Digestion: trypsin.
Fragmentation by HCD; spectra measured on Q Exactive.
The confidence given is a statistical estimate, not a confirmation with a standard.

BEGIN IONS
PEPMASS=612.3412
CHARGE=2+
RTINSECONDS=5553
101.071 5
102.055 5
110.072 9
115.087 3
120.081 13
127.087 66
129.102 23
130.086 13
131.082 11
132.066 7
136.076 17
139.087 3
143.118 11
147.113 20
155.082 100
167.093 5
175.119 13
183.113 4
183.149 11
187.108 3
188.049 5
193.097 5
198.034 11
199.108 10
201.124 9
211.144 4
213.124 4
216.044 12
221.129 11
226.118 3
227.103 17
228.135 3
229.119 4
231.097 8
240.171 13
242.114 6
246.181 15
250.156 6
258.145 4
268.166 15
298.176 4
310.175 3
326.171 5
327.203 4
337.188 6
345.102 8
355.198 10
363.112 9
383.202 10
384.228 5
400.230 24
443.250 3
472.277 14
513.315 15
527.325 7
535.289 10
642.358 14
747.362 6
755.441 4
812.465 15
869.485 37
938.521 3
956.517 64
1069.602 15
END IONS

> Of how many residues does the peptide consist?
12 residues in total.

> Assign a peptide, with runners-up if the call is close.
GPLSGGLELPQR
Chance of being right: 99%
Also possible: none found

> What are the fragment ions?
175.119 is y1, 400.230 is y3, 513.315 is y4, 642.358 is y5, 755.441 is y6, 812.465 is y7, 869.485 is y8, 956.517 is y9, 1069.602 is y10, 155.082 is b2, 268.166 is b3, 355.198 is b4, 383.202 is y3-NH3, 250.156 is b3-H2O, 337.188 is b4-H2O, 127.087 is a2, 240.171 is a3, 327.203 is a4, 183.113 is int. LS-H2O, 183.149 is int. PL-CO, 201.124 is int. LS, 211.144 is int. PL, 226.118 is int. PQ, 228.135 is int. GGL, 258.145 is int. LSG, 298.176 is int. PLS, 101.071 is imm Q, 102.055 is imm E